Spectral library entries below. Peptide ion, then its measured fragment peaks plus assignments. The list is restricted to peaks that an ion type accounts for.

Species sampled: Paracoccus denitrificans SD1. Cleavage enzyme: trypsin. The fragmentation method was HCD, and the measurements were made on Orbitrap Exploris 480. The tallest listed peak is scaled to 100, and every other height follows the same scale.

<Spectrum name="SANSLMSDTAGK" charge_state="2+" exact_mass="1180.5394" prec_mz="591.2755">
<m_z>84.081 86.097 87.056 104.053 129.102 130.086 131.082 147.113 159.076 173.092 202.083 204.134 273.120 275.170 342.139 376.218 539.244 578.279 709.318 822.398 909.425 1023.476</m_z>
<I>46 33 37 6 87 7 50 11 43 7 9 28 8 9 10 19 7 46 100 27 34 26</I>
<label>"K-NH3 immonium" "L/I immonium" "N immonium" "M immonium" "y1-H2O" "y1-NH3" "a2" "y1" "b2" "internal TA" "internal NS" "y2" "b3" "y3" "b4-H2O" "y4" "y11-NH3²⁺" "y6" "y7" "y8" "y9" "y10"</label>
</Spectrum>
How sure: confident, 99%